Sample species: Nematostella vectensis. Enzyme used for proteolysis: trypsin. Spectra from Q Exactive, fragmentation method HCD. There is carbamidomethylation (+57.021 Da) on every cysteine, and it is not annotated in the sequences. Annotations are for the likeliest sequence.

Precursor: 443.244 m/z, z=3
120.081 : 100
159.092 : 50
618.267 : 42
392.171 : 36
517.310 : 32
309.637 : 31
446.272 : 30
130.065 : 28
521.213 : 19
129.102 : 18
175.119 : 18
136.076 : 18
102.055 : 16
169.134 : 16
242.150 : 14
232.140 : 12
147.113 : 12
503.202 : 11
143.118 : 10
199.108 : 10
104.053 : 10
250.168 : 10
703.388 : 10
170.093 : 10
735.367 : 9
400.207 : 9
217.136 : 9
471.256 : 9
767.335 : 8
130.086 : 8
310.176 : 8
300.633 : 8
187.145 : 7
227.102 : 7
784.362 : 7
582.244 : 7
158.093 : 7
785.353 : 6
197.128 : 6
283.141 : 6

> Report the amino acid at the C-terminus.
Arginine, i.e. R.

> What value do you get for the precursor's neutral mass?
First m/z − 1.00728, then × 3: 1326.710 Da.

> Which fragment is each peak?
y1 = 175.119, y4 = 446.272, y5 = 517.310, y6 = 703.388, b2 = 242.150, b4 = 471.256, y1-NH3 = 158.093, internal QPG = 283.141, Imm-W = 159.092

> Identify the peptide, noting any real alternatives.
IQTQPGWAGTLR (prob. 99%)